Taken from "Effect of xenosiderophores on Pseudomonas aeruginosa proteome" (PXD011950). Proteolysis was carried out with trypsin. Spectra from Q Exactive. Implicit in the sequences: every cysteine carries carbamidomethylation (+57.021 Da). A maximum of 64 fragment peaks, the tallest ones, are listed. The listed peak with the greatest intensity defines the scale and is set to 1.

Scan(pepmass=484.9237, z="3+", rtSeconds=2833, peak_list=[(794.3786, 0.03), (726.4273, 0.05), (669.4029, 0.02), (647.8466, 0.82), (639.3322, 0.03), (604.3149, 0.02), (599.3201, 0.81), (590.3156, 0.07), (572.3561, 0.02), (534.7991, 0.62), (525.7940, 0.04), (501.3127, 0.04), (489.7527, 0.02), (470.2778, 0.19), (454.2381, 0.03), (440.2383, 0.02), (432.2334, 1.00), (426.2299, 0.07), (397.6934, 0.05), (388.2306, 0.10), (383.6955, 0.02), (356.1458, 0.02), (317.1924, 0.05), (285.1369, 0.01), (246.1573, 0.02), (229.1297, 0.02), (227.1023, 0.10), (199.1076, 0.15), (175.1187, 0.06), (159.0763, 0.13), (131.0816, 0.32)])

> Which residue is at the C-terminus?
Arginine, i.e. R.

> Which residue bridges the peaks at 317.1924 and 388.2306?
The difference is 71.0382, which corresponds to alanine (A), residue mass 71.0371.

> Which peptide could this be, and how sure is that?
{"SAPEEGRGPALAAAR": "near certain, 99%"}

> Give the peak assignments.
175.1187 y_1+ +R, 246.1573 y_2+ +A, 317.1924 y_3+ +A, 388.2306 y_4+ +A, 501.3127 y_5+ +L, 572.3561 y_6+ +A, 669.4029 y_7+ +P, 726.4273 y_8+ +G, 470.2778 y_10++ +GR, 534.7991 y_11++ +E, 599.3201 y_12++ +E, 647.8466 y_13++ +P, 432.2334 y_13+++, 159.0763 b_2+ +SA, 229.1297 y_2-NH3+, 525.7940 y_11-H2O++, 590.3156 y_12-H2O++, 639.3322 y_13-NH3++, 131.0816 a_2+, 199.1076 PE-CO internal, 227.1023 PE internal, 356.1458 PEE internal